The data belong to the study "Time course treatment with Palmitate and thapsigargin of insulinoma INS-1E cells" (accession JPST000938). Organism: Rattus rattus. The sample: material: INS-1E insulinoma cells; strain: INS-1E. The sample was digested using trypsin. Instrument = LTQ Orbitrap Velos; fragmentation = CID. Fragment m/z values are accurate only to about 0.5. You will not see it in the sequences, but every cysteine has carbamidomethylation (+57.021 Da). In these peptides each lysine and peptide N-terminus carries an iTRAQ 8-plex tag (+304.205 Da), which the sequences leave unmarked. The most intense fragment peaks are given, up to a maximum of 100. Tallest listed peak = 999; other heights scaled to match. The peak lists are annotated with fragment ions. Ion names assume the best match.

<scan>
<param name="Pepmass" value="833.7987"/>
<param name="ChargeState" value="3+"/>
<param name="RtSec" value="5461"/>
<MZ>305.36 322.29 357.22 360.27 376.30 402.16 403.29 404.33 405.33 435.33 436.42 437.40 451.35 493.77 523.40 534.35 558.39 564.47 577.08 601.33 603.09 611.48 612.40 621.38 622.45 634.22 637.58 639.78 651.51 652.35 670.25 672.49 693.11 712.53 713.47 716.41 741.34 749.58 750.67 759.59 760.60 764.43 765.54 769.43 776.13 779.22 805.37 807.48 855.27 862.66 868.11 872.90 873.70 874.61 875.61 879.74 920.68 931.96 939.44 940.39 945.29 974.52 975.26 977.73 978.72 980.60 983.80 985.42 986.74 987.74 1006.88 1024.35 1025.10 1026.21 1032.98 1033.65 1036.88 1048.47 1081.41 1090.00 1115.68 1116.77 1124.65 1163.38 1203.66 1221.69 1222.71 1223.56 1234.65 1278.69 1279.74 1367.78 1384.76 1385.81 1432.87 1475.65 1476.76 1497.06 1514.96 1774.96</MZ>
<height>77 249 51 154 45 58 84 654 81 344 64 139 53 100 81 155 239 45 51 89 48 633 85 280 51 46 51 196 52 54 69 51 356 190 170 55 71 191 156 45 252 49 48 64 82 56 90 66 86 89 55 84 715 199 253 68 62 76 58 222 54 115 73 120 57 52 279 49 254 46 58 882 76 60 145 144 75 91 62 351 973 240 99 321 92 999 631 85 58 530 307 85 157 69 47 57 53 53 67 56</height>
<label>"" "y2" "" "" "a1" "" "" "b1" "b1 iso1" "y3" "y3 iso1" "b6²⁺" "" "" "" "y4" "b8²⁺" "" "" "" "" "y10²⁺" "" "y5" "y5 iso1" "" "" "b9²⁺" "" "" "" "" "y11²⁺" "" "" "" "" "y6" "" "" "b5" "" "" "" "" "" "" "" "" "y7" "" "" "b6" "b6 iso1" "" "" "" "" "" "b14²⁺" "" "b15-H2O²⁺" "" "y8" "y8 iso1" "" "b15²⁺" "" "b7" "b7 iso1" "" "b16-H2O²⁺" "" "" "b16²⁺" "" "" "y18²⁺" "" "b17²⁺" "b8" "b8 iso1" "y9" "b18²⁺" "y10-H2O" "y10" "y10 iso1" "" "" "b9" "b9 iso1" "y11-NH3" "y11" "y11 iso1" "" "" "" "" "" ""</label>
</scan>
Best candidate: VPTTGIIEYPFDLQSVIFR
Confidence: secure
Modified residues: only the fixed ones
Monoisotopic mass: 2498.3728 Da
Mass error: +0.6 ppm
Matched intensity: 73%
Backbone bonds with an ion: 15 of 18
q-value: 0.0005
Protein: Guanine nucleotide-binding protein G(q) subunit alpha (Gnaq, P82471)
Observed mass: 2498.374 Da